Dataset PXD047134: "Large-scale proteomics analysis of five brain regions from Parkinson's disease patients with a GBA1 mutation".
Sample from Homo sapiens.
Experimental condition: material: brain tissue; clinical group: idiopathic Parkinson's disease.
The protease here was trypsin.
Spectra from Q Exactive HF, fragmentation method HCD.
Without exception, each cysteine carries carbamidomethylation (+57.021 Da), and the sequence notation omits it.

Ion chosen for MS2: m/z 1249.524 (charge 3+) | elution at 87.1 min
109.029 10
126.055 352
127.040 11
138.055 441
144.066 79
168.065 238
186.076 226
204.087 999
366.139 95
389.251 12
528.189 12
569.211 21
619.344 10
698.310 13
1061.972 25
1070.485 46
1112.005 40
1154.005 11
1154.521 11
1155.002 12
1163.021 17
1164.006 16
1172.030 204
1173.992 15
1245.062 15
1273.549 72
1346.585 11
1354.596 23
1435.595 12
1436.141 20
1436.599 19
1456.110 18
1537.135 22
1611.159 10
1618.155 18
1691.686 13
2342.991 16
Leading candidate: none found